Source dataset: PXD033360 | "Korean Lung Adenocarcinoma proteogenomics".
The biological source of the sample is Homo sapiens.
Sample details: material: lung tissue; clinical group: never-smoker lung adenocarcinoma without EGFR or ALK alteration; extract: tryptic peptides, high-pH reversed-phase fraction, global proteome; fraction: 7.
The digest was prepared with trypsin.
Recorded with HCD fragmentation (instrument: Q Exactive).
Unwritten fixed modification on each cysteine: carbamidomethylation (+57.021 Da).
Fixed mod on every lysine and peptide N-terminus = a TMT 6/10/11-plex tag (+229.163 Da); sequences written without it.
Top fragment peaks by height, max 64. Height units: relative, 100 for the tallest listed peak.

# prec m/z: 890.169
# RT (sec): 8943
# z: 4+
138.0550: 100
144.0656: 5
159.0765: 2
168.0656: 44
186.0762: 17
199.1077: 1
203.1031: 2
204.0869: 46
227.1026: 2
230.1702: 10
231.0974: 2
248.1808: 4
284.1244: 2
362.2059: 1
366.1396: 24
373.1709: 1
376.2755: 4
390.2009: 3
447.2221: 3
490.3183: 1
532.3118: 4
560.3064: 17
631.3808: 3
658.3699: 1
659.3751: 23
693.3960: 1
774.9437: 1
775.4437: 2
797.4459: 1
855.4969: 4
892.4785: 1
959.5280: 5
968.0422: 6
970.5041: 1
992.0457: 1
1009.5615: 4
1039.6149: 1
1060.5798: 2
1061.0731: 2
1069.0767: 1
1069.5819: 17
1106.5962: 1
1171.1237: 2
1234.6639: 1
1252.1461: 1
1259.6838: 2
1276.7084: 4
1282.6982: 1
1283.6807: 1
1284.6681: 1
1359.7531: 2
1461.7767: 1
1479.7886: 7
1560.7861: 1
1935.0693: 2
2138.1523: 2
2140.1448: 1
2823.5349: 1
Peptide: CGLVPVLAENYN[Glycan:HexNAc4Hex5]K (0.90)
PTMs: an N-glycan of composition HexNAc4Hex5 on N12
Share of listed intensity explained: 85%
Bonds covered: 9 of 12
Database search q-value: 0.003
Source protein: Serotransferrin (TF, P02787)
Position in protein: 421-433
Taxon: Homo sapiens
Order taken from the database: P5-V6, L7-A8, E9-N10
Assignments: HexNAc fragment oxonium (138.0550); HexNAc oxonium (204.0869); HexNAc-2H2O oxonium (168.0656); HexHexNAc oxonium (366.1396); b(4) (659.3751); Y1++ (1069.5819); b(3) (560.3064); HexNAc-H2O oxonium (186.0762); cleaved tag (230.1702); Y0++ (968.0422); HexNAc fragment oxonium (144.0656); a(3) (532.3118); y(1) (376.2755); b(6) (855.4969); y(9) (1276.7084); b(2) (447.2221); b(1) (390.2009); a(4) (631.3808); Y2++ (1171.1237); Y1 (2138.1523); Y0 (1935.0693); y(9)-NH3 (1259.6838); Y3++ (1252.1461); a(1) (362.2059); b(10) (1282.6982); b(8) (1039.6149); y(2) (490.3183)